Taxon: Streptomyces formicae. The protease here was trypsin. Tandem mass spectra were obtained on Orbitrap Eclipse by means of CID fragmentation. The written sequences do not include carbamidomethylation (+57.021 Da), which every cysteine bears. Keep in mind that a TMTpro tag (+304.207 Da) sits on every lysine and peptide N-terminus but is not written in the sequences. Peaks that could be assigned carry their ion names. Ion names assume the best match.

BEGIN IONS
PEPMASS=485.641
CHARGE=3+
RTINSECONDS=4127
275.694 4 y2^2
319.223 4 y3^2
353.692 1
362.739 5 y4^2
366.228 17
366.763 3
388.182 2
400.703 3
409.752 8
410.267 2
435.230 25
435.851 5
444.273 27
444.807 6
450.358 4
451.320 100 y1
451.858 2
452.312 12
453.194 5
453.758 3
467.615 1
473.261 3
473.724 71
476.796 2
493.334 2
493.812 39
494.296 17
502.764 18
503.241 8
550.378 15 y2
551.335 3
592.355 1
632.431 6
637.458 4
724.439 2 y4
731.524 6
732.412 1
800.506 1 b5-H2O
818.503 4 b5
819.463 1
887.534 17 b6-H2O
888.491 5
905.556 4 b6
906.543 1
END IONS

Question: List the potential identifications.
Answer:
1. IVDVSSVK [near certain, 99%]

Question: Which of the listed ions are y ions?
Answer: y1, y2, y3 and y4.

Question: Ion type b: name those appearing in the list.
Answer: b5 and b6.

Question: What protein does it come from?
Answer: Oligoribonuclease (orn, A0ABY3WUG0), residues 128 to 135.